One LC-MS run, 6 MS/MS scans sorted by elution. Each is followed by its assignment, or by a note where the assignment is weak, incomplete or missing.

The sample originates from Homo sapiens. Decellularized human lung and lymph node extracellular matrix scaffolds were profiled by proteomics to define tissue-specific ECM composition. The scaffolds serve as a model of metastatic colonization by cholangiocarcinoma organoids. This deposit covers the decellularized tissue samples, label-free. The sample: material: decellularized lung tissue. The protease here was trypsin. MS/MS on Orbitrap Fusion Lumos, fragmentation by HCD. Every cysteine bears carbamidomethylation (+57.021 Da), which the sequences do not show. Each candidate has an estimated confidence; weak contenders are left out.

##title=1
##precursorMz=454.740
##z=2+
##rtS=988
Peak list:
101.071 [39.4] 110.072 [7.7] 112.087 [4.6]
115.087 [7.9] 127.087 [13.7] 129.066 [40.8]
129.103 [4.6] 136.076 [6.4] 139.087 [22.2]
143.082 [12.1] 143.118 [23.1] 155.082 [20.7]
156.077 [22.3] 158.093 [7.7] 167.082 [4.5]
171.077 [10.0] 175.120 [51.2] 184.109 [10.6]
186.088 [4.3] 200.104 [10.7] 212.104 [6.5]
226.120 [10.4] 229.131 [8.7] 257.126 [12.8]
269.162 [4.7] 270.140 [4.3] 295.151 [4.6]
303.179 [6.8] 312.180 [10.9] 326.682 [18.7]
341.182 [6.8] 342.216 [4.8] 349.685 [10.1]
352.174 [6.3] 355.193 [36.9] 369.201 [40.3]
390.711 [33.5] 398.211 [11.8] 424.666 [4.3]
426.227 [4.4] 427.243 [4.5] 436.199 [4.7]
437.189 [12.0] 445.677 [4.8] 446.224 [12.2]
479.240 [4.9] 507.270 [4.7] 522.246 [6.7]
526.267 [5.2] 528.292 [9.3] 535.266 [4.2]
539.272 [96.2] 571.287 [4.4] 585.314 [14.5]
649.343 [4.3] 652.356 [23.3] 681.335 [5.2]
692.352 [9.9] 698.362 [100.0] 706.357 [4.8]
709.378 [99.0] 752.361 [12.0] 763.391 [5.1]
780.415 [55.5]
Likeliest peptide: NAARTGYR
Chance of being right: 30%
Measured neutral mass: 907.465 Da
What each peak is:
| m/z | ion |
|---|---|
| 175.120 | y1 |
| 652.356 | y5 |
| 326.682 | y5²⁺ |
| 257.126 | b3 |
| 446.224 | p-NH3²⁺ |
| 229.131 | a3 |
| 158.093 | a2 |
| 136.076 | imm Y |
| 112.087 | imm R-NH3 |
| 186.088 | b2 |

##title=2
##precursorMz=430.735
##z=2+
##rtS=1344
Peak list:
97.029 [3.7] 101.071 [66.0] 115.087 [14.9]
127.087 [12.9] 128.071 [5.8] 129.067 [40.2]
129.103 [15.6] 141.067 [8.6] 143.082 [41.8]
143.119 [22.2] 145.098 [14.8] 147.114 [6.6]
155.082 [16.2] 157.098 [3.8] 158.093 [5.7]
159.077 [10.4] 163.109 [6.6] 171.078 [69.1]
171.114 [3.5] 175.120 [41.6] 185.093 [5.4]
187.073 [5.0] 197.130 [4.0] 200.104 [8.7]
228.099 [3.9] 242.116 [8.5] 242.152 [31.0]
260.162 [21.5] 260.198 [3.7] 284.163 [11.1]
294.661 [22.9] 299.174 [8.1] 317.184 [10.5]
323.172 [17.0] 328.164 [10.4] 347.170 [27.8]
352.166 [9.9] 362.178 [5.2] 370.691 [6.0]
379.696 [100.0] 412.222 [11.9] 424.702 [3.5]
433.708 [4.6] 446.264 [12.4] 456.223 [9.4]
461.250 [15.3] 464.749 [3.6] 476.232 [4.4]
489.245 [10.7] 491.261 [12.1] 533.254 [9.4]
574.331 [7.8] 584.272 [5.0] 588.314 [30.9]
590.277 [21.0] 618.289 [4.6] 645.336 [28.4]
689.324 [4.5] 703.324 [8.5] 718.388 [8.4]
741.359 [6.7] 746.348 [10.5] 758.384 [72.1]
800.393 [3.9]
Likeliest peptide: AAGSLGTAGR
Chance of being right: 90%
PTMs: none
Calculated mass: 859.4512 Da
Bonds covered: 5 of 9
Taxon: Homo sapiens
Measured neutral mass: 859.455 Da
Residues the ladder does not order: G6-G9
What each peak is:
| m/z | ion |
|---|---|
| 143.082 | b2 |
| 175.120 | y1 |
| 461.250 | y5 |
| 115.087 | a2 |
| 200.104 | b3 |
| 718.388 | y8 |
| 574.331 | y6 |
| 158.093 | y1-NH3 |

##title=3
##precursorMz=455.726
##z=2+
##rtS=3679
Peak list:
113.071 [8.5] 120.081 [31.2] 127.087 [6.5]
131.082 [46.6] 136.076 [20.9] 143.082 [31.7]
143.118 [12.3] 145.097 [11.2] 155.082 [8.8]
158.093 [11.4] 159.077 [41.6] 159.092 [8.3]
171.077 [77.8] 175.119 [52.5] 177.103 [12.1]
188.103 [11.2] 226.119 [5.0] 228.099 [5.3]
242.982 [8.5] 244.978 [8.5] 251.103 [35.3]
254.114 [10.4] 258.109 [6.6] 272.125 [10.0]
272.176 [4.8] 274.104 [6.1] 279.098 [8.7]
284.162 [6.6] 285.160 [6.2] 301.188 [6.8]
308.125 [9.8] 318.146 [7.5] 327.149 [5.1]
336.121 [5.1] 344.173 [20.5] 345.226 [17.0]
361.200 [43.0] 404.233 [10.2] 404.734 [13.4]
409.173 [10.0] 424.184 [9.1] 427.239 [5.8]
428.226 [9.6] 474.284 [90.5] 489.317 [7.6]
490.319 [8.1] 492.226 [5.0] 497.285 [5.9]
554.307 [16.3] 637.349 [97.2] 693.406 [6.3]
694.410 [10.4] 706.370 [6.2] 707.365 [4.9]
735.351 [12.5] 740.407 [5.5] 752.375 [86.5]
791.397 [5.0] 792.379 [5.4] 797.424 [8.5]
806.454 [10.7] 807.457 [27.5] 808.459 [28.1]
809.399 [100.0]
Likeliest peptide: TGDYLWR
Chance of being right: 99%
PTMs: none
Calculated mass: 909.4345 Da
Bonds covered: 6 of 6
Taxon: Homo sapiens
Measured neutral mass: 909.437 Da
Residues the ladder does not order: none
What each peak is:
| m/z | ion |
|---|---|
| 809.399 | y6 |
| 637.349 | y4 |
| 474.284 | y3 |
| 752.375 | y5 |
| 175.119 | y1 |
| 131.082 | a2 |
| 361.200 | y2 |
| 159.077 | b2 |
| 251.103 | int. DY-CO |
| 136.076 | imm Y |
| 344.173 | y2-NH3 |
| 735.351 | y5-NH3 |
| 158.093 | y1-NH3 |
| 279.098 | int. DY |
| 159.092 | imm W |
| 274.104 | b3 |
| 336.121 | int. GDY |

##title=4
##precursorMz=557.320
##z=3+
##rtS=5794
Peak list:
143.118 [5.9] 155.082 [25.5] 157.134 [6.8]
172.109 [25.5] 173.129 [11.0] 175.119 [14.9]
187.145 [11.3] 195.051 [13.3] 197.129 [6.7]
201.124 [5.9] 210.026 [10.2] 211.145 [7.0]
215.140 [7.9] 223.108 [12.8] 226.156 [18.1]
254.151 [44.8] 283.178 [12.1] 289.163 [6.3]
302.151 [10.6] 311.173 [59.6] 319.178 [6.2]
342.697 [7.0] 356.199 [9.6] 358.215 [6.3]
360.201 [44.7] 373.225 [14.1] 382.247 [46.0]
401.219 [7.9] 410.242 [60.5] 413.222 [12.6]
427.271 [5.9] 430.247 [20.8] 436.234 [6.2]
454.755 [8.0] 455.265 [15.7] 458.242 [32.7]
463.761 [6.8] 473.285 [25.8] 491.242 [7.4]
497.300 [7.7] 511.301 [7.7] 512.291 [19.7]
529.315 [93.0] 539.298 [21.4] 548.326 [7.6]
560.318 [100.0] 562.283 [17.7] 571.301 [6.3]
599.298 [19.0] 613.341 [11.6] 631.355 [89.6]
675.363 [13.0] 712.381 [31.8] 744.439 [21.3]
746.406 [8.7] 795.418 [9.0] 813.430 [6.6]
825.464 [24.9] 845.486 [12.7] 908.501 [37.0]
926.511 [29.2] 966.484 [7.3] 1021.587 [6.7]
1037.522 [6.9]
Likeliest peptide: GLQHYLLTLASIANR
Chance of being right: 99%
PTMs: none
Calculated mass: 1668.9311 Da
Bonds covered: 11 of 14
Taxon: Homo sapiens
Measured neutral mass: 1668.938 Da
Residues the ladder does not order: G1-H4
What each peak is:
| m/z | ion |
|---|---|
| 560.318 | y5 |
| 631.355 | y6 |
| 360.201 | y3 |
| 908.501 | b8-H2O |
| 712.381 | b6 |
| 926.511 | b8 |
| 473.285 | y4 |
| 825.464 | b7 |
| 744.439 | y7 |
| 599.298 | b5 |
| 175.119 | y1 |
| 845.486 | y8 |
| 613.341 | y6-H2O |
| 454.755 | b8-H2O²⁺ |
| 511.301 | b9-H2O²⁺ |
| 463.761 | b8²⁺ |
| 1021.587 | b9-H2O |
| 289.163 | y2 |
| 571.301 | a5 |
| 436.234 | b4 |
| 143.118 | a2 |

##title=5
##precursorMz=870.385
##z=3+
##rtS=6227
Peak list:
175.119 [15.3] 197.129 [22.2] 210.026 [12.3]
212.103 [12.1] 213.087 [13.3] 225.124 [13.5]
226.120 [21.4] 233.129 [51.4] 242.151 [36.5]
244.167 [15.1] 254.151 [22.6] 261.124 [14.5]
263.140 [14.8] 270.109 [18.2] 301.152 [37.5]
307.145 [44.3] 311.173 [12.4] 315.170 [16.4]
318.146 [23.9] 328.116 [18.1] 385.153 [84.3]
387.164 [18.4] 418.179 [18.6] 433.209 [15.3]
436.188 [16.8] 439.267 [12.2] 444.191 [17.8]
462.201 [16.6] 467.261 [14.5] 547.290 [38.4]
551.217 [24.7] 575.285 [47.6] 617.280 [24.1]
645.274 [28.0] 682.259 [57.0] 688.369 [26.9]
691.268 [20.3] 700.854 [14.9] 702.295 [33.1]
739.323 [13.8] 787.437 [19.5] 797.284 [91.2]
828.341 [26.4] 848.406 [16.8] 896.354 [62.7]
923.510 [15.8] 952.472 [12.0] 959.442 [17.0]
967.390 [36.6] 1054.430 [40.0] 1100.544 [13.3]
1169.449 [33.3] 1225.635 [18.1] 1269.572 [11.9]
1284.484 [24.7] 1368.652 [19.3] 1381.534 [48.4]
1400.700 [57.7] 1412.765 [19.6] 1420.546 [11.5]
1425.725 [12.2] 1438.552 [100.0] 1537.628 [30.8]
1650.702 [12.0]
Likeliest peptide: (pyro)-QICPYGSGIIVGPDDSAVDMDECK
Chance of being right: 99%
PTMs: cyclisation to pyroglutamate on the N-terminus
Calculated mass: 2608.1131 Da
Bonds covered: 18 of 23
Taxon: Homo sapiens
Measured neutral mass: 2608.133 Da
Residues the ladder does not order: Q1-I2, P4-Y5, S7-I9, C23-K24
What each peak is:
| m/z | ion |
|---|---|
| 1438.552 | y13 |
| 797.284 | y6 |
| 385.153 | b3 |
| 896.354 | y7 |
| 682.259 | y5 |
| 233.129 | int. PY-CO |
| 1381.534 | y12 |
| 575.285 | int. PYGSGI |
| 307.145 | y2 |
| 1054.430 | y9 |
| 967.390 | y8 |
| 1169.449 | y10 |
| 702.295 | b6 |
| 1537.628 | y14 |
| 645.274 | b5 |
| 828.341 | b8-H2O |
| 1284.484 | y11 |
| 551.217 | y4 |
| 617.280 | a5 |
| 318.146 | int. PYG |
| 254.151 | int. VGP |
| 197.129 | a2 |
| 691.268 | y12²⁺ |
| 418.179 | y3-H2O |
| 270.109 | int. GPD |
| 328.116 | int. PDD |
| 959.442 | b9 |
| 436.188 | y3 |
| 462.201 | int. PYGSG |
| 315.170 | int. GSGI |
| 261.124 | int. PY |
| 225.124 | b2 |
| 213.087 | int. PD |
| 1650.702 | y15 |
| 1420.546 | y13-H2O |

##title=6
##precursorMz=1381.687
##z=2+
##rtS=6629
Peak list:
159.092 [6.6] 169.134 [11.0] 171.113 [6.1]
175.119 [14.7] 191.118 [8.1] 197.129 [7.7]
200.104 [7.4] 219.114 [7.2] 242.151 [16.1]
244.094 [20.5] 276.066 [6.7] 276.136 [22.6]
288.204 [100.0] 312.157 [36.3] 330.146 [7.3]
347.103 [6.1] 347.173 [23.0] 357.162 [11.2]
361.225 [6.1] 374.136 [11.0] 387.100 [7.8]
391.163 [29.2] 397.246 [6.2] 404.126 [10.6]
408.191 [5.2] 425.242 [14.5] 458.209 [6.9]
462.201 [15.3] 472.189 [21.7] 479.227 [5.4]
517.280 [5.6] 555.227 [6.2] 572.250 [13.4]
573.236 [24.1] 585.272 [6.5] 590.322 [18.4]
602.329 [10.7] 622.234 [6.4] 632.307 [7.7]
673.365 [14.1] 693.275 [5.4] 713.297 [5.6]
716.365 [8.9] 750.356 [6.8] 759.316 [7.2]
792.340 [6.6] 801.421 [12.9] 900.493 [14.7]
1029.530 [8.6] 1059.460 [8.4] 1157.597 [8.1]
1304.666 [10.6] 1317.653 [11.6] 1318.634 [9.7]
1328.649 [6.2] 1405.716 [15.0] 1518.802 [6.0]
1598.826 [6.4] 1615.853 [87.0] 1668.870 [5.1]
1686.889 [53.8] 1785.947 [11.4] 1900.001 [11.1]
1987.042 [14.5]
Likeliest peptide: QAFQDWSNVAPLTFQEVQAGAADIR
Chance of being right: 99%
PTMs: none
Calculated mass: 2761.3460 Da
Bonds covered: 19 of 24
Taxon: Homo sapiens
Measured neutral mass: 2761.359 Da
Residues the ladder does not order: Q4-W6, G20-D23
What each peak is:
| m/z | ion |
|---|---|
| 288.204 | y2 |
| 1615.853 | y15 |
| 1686.889 | y16 |
| 391.163 | int. FQD |
| 573.236 | b5-NH3 |
| 347.173 | b3 |
| 276.136 | int. FQ |
| 244.094 | int. QD |
| 462.201 | int. AFQD |
| 1405.716 | y13 |
| 900.493 | y9 |
| 175.119 | y1 |
| 1987.042 | y19 |
| 673.365 | y7 |
| 572.250 | b5-H2O |
| 801.421 | y8 |
| 1317.653 | y24²⁺ |
| 1785.947 | y17 |
| 1900.001 | y18 |
| 602.329 | y6 |
| 1304.666 | y12 |
| 716.365 | int. PLTFQE |
| 1029.530 | y10 |
| 1059.460 | b9-NH3 |
| 191.118 | int. AF-CO |
| 1157.597 | y11 |
| 200.104 | b2 |
| 330.146 | b3-NH3 |
| 759.316 | b6-NH3 |
| 219.114 | int. AF |
| 458.209 | b4-NH3 |
| 159.092 | imm W |
| 1598.826 | y15-NH3 |
| 171.113 | int. VA |
| 1518.802 | y14 |
| 1668.870 | y16-H2O |